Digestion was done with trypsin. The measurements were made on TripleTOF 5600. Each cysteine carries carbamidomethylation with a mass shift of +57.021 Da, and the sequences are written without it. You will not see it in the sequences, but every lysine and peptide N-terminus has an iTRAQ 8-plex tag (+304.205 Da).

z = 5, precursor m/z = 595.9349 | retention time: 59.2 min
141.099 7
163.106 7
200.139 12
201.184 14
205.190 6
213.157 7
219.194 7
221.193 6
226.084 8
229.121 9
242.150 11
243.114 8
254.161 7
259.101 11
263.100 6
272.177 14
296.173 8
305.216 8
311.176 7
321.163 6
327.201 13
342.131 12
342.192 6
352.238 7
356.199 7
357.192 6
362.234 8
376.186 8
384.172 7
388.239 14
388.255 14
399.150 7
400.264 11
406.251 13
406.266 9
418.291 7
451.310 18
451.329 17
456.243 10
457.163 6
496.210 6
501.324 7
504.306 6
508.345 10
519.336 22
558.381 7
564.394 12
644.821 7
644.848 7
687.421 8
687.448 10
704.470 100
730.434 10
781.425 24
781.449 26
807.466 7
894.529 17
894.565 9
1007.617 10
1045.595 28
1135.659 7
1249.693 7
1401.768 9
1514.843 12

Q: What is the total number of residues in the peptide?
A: The peptide is 20 residues long.

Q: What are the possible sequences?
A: TLFDLLQNIVLIQDPEDPRK 99%

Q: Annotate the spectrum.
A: y3 at 704.470; y6 at 1045.595; b4 at 781.449; b2 at 519.336; y1 at 451.310; b5 at 894.529; int(NIV) at 327.201; y10 at 1514.843; int(DPE) at 342.131; int(LQ) at 242.150; b6 at 1007.617; y3-NH3 at 687.448; int(DL) at 229.121; b1 at 406.266; y9 at 1401.768; cleaved tag at 305.216; int(LFD) at 376.186; y8++ at 644.848; int(PR) at 254.161; y11++ at 807.466; b7 at 1135.659; b2-H2O at 501.324; b8 at 1249.693

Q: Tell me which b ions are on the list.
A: b1, b2, b4, b5, b6, b7 and b8.

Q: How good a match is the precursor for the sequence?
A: Computed m/z 595.9463, giving -19.2 ppm error.

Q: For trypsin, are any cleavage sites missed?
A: Uncut after R19; total 1.

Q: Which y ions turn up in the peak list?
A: y1, y3, y6, y8, y9, y10 and y11.